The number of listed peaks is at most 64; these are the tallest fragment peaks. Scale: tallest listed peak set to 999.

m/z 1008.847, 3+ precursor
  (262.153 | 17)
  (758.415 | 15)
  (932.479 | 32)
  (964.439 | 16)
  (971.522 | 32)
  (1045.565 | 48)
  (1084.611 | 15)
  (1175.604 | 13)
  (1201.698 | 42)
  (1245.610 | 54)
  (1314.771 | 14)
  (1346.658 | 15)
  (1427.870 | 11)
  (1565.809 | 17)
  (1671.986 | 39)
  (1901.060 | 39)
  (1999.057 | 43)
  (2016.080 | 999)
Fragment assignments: y14 (1245.610), b13 (1565.809), y11 (964.439), y15 (1346.658), b10 (1175.604)
Match: APVYLFEQVQYNLLTPLASSASAGQDGGK
Confidence: 0.60
Observed mass: 3023.519 Da

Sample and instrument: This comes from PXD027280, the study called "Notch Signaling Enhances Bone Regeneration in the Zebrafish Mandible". Sample organism: Danio rerio. The sample: material: regenerating mandible tissue. Proteins were subjected to digestion with trypsin. What were the spectra measured on? Q Exactive HF. Fragment peaks have been charge-reduced to 1+ wherever their charge could be determined.